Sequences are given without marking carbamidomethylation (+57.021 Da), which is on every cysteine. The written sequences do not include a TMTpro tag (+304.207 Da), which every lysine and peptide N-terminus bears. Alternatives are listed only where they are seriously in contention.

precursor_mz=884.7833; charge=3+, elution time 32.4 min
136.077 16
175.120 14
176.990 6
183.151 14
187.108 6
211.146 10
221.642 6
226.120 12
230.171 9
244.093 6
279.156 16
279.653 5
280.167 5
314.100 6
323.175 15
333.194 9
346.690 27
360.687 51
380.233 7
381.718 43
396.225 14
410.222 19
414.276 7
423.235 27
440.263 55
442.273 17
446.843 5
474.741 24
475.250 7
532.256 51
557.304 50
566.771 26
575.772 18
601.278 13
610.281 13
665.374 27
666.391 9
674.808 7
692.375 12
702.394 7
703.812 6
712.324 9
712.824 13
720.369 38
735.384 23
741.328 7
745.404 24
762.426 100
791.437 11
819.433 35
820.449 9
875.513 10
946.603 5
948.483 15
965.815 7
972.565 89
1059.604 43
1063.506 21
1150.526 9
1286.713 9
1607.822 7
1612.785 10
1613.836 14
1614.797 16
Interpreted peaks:
175.12: y(1)+
440.26: y(4)+
665.37: y(6)+
333.19: y(6)++
762.43: y(7)+
381.72: y(7)++
875.51: y(8)+
972.57: y(9)+
1059.60: y(10)+
1286.71: y(13)+
442.27: b(1)+
221.64: b(1)++
557.30: b(2)+
279.16: b(2)++
720.37: b(3)+
360.69: b(3)++
819.43: b(4)+
410.22: b(4)++
948.48: b(5)+
474.74: b(5)++
1063.51: b(6)+
532.26: b(6)++
1150.53: b(7)+
575.77: b(7)++
712.32: b(10)++
423.24: y(4)-NH3+
745.40: y(7)-NH3+
566.77: b(7)-H2O++
610.28: b(8)-H2O++
674.81: b(9)-H2O++
414.28: a(1)+
692.38: a(3)+
791.44: a(4)+
183.15: int. PL-CO
211.15: int. PL
226.12: int. PQ
244.09: int. EGG
323.18: int. PPQ
136.08: immonium Y
712.82: b(10)++ 13C
Assignment: HDYVEDSSEGGLSPLPPQPPAR (0.99)
Modifications: only the fixed ones
Chemical formula: C110[13C]7H179N29[15N]2O39
Calculated mass: 2651.3152 Da
Error: +4.8 ppm
Bond coverage: 16 of 21
Species: Mus musculus
Stretches of unproven order: S8-E9, G11-L12, P17-Q18, P19-A21

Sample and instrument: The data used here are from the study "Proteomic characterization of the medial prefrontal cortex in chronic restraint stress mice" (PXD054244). Organism of origin: Mus musculus. Proteins were proteolysed with trypsin. Instrument for these spectra: Orbitrap Fusion Lumos.